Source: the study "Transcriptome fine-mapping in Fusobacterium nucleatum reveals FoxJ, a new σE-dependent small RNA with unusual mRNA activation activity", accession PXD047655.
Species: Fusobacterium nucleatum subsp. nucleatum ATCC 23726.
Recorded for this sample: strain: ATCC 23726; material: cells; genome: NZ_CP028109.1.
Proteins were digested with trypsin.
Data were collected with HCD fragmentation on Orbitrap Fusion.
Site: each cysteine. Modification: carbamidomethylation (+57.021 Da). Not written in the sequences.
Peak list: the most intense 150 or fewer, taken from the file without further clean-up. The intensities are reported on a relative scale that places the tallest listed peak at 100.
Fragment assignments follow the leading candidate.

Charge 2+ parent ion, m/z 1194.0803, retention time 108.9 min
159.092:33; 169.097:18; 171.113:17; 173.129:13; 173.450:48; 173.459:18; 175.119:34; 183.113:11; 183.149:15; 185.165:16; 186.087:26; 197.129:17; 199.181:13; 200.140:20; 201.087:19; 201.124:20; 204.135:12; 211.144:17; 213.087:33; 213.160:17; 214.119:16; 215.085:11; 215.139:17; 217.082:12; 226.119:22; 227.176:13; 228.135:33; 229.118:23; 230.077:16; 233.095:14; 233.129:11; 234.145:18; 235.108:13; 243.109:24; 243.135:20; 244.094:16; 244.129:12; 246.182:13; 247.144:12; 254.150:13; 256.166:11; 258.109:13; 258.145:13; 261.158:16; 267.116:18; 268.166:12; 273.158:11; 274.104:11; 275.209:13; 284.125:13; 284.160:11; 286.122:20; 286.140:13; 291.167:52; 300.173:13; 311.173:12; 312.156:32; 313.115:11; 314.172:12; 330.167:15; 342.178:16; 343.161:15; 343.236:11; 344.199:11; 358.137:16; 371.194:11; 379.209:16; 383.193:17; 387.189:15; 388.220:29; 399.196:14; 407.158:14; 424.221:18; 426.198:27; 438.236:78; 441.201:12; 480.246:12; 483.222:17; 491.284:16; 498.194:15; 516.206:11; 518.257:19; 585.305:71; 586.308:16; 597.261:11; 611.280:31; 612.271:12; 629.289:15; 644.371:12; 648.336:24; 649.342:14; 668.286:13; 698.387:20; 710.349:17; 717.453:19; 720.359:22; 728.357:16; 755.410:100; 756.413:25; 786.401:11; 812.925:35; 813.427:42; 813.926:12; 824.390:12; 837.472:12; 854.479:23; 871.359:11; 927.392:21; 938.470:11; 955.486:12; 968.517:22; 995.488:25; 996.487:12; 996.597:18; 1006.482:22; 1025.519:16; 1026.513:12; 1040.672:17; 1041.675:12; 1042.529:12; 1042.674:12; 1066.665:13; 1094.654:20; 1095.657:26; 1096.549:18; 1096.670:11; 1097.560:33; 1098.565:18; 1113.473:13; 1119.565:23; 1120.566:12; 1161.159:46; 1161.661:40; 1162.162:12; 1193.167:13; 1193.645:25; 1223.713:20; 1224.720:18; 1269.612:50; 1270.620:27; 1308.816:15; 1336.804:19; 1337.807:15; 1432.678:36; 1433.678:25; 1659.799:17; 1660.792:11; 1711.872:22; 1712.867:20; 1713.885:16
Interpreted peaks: 755.410 -> y7, 438.236 -> y4, 585.305 -> y5, 291.167 -> y3, 1269.612 -> y12, 1432.678 -> y13, 1097.560 -> y10, 611.280 -> b7-H2O, 426.198 -> b5-H2O, 1270.620 -> y12 isotope, 756.413 -> y7 isotope, 1433.678 -> y13 isotope, 243.109 -> int. GGQ, 854.479 -> y8, 968.517 -> y9, 698.387 -> y6, 234.145 -> y2, 1098.565 -> y10 isotope, 483.222 -> b6-H2O, 710.349 -> b8-H2O, 1659.799 -> y15, 171.113 -> b2, 230.077 -> int. DGG, 586.308 -> y5 isotope, 342.178 -> int. QVN, 728.357 -> b8, 358.137 -> int. DGGQ, 343.161 -> int. ENV, 629.289 -> b7, 387.189 -> b4, 399.196 -> int. GQVN, 254.150 -> b3-H2O, 955.486 -> b10, 824.390 -> b9-H2O, 274.104 -> int. GTD, 273.158 -> y3-H2O, 1660.792 -> y15 isotope
Assignment: LGTDGGQVNLYGDENVGLFFGSK [99%]
Elemental formula: C106H159N27O36; Matched intensity: 33%; Backbone bonds with an ion: 15 of 22; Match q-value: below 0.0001; Protein: Autotransporter domain-containing protein (HMPREF0397_1414, D5RDX9); Order taken from the database: L1-G2, T3-D4, G5-Q7, N9-L10, G12-D13, S22-K23